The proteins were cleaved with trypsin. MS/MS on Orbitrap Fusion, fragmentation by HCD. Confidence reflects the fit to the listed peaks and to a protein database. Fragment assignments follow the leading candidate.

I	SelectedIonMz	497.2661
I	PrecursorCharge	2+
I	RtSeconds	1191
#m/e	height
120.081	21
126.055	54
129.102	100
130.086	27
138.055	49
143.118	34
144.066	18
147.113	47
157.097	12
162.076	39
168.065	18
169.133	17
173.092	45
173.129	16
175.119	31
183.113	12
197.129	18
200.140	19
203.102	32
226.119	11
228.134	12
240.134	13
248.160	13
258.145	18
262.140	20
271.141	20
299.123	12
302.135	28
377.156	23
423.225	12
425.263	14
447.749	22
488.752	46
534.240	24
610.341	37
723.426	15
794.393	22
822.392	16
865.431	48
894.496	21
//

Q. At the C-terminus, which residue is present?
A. Lysine, i.e. K.

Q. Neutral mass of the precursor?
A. 992.518 Da, found by subtracting 1.00728 from the m/z and multiplying the difference by 2.

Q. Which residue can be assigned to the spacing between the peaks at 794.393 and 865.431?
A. They sit 71.038 apart, and that matches alanine (A) (residue mass 71.037).

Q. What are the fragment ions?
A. 147.11 y1; 423.23 y3; 794.39 y6; 865.43 y7; 200.14 b2; 129.10 y1-H2O; 130.09 y1-NH3; 258.15 y2-H2O; 183.11 b2-NH3; 488.75 precursor-NH3²⁺; 120.08 F immonium

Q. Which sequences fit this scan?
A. KAEEIFEK
Probability correct: 95%
Runners-up: none in contention